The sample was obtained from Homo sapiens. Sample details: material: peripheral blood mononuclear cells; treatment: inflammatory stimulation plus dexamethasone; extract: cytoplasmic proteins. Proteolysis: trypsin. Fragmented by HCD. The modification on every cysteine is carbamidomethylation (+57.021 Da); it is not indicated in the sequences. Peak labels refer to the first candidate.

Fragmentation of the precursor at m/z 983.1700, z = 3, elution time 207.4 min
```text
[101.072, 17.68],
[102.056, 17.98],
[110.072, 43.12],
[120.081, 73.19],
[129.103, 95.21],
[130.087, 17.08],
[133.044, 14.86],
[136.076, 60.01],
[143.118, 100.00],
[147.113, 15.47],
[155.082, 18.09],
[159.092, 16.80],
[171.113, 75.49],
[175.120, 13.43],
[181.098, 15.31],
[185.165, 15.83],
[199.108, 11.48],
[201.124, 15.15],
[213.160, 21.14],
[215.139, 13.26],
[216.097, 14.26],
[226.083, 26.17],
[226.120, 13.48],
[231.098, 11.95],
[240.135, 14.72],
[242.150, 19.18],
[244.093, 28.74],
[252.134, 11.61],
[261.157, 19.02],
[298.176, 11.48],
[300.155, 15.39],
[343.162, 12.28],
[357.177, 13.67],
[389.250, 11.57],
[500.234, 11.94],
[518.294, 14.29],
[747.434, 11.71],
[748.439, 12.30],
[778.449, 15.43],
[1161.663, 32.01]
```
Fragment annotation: 147.113 [y1] | 261.157 [y2] | 389.250 [y3] | 518.294 [y4] | 778.449 [y6] | 1161.663 [y10] | 171.113 [b2] | 300.155 [b3] | 129.103 [y1-18] | 130.087 [y1-17] | 143.118 [a2] | 343.162 [internal-VEN] | 357.177 [internal-IQD] | 500.234 [internal-PTATE] | 101.072 [Q immonium] | 102.056 [E immonium] | 120.081 [F immonium] | 133.044 [C(cam) immonium]
Peptide call: AVENPTATEIQDVCSAVGLNVFLEKNK via the M+1 peak (strong)
Molecular formula: C127H208N34O44S
Explained intensity: 58%
Precursor neutral mass: 2946.488 Da (M+1 peak)